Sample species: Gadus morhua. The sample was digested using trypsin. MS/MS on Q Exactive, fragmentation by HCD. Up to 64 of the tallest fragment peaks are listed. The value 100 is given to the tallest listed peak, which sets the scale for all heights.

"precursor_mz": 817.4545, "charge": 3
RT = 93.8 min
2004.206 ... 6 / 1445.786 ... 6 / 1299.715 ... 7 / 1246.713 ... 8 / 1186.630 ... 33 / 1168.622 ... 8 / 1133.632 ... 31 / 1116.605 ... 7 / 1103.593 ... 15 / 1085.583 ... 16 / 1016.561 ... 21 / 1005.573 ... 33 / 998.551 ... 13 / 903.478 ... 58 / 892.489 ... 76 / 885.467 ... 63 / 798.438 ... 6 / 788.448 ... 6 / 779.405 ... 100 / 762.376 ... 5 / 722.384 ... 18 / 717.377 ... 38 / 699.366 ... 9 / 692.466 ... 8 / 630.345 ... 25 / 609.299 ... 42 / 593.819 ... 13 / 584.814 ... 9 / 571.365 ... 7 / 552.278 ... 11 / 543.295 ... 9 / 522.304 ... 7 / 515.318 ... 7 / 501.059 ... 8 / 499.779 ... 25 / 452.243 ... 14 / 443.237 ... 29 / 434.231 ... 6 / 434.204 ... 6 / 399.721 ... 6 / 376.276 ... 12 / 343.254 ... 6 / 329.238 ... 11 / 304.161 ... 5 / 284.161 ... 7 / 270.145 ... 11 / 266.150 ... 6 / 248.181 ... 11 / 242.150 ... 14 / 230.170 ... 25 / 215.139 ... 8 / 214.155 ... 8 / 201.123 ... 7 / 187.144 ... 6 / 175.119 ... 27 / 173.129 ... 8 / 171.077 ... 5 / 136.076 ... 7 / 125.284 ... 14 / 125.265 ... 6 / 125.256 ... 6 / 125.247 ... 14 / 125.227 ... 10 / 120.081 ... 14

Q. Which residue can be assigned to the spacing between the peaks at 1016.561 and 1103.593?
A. The peaks are 87.032 apart, matching serine (S) with residue mass 87.032.

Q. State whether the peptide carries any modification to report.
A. Yes, this peptide carries a TMT 6/10/11-plex tag on the N-terminus.

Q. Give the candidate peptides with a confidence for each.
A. (tmt)-VWDSVSLSTLQILGLGTFER (prob. 0.99)

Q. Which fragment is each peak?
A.
- 120.081: Imm-F
- 173.129: SL-28 internal
- 175.119: y1
- 187.144: TL-28 internal
- 201.123: SL internal
- 214.155: LQ-28 internal
- 215.139: TL internal
- 230.170: intact tag
- 242.150: LQ internal
- 304.161: y2
- 329.238: b1
- 434.204: y3-17
- 515.318: b2
- 552.278: y4
- 609.299: y5
- 630.345: b3
- 699.366: b4-18
- 717.377: b4
- 722.384: y6
- 762.376: y7-17
- 779.405: y7
- 798.438: b5-18
- 885.467: b6-18
- 892.489: y8
- 903.478: b6
- 998.551: b7-18
- 1005.573: y9
- 1016.561: b7
- 1085.583: b8-18
- 1103.593: b8
- 1116.605: y10-17
- 1133.632: y10
- 1186.630: b9-18
- 1246.713: y11
- 1299.715: b10-18
- 1445.786: b11

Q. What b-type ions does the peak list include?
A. b1, b2, b3, b4, b6, b7, b8 and b11.

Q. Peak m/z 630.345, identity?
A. Identity of m/z 630.345: b3 - the first 3 residues (VWD), charge 1+.

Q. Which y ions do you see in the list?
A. y1, y2, y4, y5, y6, y7, y8, y9, y10 and y11.